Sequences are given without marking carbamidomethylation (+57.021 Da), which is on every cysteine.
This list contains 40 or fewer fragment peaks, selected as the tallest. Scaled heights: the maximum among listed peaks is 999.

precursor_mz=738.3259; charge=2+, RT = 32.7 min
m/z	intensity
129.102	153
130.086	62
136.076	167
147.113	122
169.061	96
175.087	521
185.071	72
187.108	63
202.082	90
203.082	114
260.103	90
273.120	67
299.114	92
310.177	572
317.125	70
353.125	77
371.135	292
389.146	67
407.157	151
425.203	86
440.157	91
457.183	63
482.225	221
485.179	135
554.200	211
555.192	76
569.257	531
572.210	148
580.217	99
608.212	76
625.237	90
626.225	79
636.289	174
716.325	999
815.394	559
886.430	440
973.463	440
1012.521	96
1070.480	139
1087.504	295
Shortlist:
#1 EGW(ox)NSAVFSGDYK: favoured, 75%
Observed mass: 1474.637 Da
Annotated peaks: {"129.10": "y1-H2O", "130.09": "y1-NH3", "136.08": "imm Y", "147.11": "y1", "169.06": "b2-H2O", "202.08": "internal NS", "260.10": "internal GW(ox)", "273.12": "internal NSA", "310.18": "y2", "317.13": "internal W(ox)N", "371.14": "b3-H2O", "389.15": "b3", "407.16": "internal FSGD", "425.20": "y3", "482.23": "y4", "485.18": "b4-H2O", "569.26": "y5", "572.21": "b5-H2O", "636.29": "y11-H2O^2", "716.33": "y6", "815.39": "y7", "886.43": "y8", "973.46": "y9", "1070.48": "y10-NH3", "1087.50": "y10"}

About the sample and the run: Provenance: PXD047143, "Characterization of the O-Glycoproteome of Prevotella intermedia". The sample material stems from Prevotella intermedia ATCC 25611 = DSM 20706. Recorded for this sample: strain: ATCC 25611. The protein sample was treated with trypsin for digestion. These spectra were measured on Orbitrap Fusion Lumos.